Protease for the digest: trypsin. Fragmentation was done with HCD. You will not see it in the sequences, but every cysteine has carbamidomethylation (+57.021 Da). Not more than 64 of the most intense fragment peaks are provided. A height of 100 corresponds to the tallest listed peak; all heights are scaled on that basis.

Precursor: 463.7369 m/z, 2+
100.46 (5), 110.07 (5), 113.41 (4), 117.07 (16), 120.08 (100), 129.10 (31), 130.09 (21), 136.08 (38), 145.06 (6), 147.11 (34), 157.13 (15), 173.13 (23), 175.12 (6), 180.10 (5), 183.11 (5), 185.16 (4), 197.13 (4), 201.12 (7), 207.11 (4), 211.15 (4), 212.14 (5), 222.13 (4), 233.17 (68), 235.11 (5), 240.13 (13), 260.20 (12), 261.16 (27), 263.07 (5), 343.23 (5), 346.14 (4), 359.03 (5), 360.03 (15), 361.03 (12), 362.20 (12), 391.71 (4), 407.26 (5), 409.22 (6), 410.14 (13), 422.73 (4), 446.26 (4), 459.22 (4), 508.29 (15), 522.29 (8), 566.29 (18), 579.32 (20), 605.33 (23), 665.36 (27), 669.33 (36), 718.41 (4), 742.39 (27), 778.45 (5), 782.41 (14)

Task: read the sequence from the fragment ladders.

The precursor ion (m/z 463.7369, charge 2+) has a neutral mass of 925.459 Da.

For the y series, read from the C-terminus and start from water plus a proton (19.018):
y1 147.11: +128.09 = K
y2 260.20: +113.09 = L/I
y3 407.26: +147.06 = F
y4 522.29: +115.03 = D
y5 669.33: +147.04 = M(+15.99)
y6 782.41: +113.08 = L/I
From the last y ion to the intact peptide (MH+): 144.06 = a gap that could be G + S

These steps get as far as <144.06>LM[Oxidation]DFLK, leaving the gaps open. I and L are not distinguished.

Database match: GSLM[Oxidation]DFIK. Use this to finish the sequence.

144.06 = GS (calculated 144.053)
Peptide mass: 925.458 Da (calculated).

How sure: very strong
Explained peaks: y1 (147.11) | y2 (260.20) | y3 (407.26) | y4 (522.29) | y5 (669.33) | y6 (782.41) | y6(2+) (391.71) | b2 (145.06) | y1-H2O (129.10) | y1-NH3 (130.09) | y5-CH4SO (605.33) | y6-CH4SO (718.41) | b3-H2O (240.13) | a2 (117.07) | internal M[Oxidation]DF (410.14) | imm(F) (120.08)